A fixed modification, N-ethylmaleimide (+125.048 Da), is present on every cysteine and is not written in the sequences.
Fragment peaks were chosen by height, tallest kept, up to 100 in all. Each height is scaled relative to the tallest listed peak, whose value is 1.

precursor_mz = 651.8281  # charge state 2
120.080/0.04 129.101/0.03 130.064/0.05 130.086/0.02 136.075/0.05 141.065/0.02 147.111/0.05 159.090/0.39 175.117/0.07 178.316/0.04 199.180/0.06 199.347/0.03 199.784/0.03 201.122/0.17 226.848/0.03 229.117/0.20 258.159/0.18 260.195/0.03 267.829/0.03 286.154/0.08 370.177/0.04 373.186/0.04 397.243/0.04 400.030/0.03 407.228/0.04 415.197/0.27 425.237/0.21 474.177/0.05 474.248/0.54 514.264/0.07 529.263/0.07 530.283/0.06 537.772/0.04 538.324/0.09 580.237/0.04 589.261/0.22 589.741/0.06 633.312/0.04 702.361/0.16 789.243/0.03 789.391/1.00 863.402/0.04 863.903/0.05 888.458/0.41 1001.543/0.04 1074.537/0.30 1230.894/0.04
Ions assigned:
159.090  imm. W
175.117  y1
201.122  a2
229.117  b2
258.159  WV-CO internal
286.154  WV internal
373.186  WVS internal
415.197  b3
474.248  y4
514.264  b4
529.263  y9-NH3^2+
537.772  y9^2+
702.361  y6
789.391  y7
888.458  y8
1074.537  y9
Sequences that fit:
1) VEWVSIDPAMR, confident
PTMs: none; Elemental formula: C58H91N15O17S; Mass error: -1.7 ppm; Backbone bonds with an ion: 6 of 10; Neutral mass: 1301.642 Da

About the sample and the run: The study covers Yarrowia lipolytica and Rhodotorula toruloides. Conditions of this sample: strain: IFO0880; material: cells; method: label-free data-dependent acquisition, Orbitrap Fusion Lumos. The digest was prepared with trypsin. Peptides were fragmented with HCD.